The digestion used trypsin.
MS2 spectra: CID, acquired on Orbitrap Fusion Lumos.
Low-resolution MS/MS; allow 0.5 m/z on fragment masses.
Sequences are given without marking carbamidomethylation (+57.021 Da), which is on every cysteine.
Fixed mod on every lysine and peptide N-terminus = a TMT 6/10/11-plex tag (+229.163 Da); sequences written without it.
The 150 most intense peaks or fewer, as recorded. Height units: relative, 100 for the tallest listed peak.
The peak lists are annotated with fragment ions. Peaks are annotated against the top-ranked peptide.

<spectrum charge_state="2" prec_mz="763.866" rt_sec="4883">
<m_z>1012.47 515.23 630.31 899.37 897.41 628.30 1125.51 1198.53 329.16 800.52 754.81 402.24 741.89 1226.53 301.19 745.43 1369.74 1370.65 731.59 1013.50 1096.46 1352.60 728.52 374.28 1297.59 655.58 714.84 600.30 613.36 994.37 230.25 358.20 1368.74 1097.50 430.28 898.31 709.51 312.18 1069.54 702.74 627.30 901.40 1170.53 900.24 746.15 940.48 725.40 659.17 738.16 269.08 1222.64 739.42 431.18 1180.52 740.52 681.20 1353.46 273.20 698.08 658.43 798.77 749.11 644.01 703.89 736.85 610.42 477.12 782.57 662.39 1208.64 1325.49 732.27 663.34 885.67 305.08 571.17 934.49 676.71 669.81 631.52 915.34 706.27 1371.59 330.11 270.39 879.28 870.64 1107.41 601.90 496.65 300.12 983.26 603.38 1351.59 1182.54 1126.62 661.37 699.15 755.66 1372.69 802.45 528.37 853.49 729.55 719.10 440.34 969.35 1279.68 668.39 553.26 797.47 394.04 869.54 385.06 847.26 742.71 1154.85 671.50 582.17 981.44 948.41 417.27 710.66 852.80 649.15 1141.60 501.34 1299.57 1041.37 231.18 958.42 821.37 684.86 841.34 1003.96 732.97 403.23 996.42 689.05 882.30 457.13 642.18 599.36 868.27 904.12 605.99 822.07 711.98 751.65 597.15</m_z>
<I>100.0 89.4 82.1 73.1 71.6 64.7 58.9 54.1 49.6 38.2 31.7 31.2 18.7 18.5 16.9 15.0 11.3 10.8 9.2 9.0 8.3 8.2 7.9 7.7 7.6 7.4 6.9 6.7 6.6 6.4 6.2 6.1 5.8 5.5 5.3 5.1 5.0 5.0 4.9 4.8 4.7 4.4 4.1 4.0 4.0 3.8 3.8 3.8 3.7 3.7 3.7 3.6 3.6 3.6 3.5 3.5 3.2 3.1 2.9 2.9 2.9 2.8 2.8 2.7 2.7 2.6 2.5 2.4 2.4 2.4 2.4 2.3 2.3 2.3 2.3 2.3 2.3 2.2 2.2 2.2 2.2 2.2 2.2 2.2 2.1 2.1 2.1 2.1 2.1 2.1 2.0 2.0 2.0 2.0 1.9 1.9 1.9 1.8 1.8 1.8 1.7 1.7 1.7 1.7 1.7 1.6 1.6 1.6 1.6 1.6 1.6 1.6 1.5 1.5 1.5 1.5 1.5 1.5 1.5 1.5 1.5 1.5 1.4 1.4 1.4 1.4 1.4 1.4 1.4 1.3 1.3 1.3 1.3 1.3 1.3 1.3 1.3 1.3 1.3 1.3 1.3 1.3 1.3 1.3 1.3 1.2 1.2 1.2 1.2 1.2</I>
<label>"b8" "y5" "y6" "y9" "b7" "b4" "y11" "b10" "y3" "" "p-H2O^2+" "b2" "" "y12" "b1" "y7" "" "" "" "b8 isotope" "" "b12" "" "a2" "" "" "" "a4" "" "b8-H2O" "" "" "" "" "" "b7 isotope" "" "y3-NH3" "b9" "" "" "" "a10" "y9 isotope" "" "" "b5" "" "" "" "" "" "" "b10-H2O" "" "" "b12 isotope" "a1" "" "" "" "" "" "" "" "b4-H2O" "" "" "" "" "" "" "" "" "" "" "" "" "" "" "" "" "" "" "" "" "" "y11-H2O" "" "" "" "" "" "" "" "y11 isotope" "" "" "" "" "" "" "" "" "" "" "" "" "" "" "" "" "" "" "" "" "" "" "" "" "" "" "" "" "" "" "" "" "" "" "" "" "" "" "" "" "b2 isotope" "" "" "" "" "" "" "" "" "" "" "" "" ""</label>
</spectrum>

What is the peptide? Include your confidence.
{"ATPEPGDDGEPGR": "confident"}

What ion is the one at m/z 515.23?
Peak at m/z 515.23, assigned y5: the last 5 residues (GEPGR), charge 1+.